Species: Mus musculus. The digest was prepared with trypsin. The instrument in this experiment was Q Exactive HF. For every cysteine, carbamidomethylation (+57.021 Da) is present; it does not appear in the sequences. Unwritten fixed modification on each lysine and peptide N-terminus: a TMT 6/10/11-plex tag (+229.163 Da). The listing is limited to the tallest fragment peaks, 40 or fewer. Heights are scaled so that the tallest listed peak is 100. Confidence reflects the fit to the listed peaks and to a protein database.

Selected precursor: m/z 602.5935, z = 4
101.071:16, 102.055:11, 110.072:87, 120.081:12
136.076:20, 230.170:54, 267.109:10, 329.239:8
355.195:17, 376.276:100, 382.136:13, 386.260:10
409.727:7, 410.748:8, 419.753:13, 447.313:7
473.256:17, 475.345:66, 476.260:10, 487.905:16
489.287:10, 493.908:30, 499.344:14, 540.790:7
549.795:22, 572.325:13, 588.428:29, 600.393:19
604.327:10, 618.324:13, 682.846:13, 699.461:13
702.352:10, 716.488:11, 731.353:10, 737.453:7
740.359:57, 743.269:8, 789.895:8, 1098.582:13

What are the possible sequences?
VGLTHTMEHEDVIQIVK
Est. probability: 99%

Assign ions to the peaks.
101.071 [imm Q], 102.055 [imm E], 110.072 [imm H], 230.170 [cleaved tag], 267.109 [int. EH], 329.239 [b1], 376.276 [y1], 382.136 [int. HED], 386.260 [b2], 410.748 [b6-H2O²⁺], 419.753 [b6²⁺], 475.345 [y2], 493.908 [b11³⁺], 499.344 [b3], 540.790 [b8-H2O²⁺], 549.795 [b8²⁺], 588.428 [y3], 600.393 [b4], 618.324 [b9²⁺], 682.846 [b10²⁺], 699.461 [y4-NH3], 716.488 [y4], 731.353 [b11-H2O²⁺], 737.453 [b5], 740.359 [b11²⁺], 789.895 [b12²⁺], 1098.582 [b8]

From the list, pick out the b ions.
b1, b2, b3, b4, b5, b6, b8, b9, b10, b11 and b12.

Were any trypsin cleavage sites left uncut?
No site was missed.

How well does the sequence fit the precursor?
The deviation from the calculated m/z of 602.5909 is +4.2 ppm.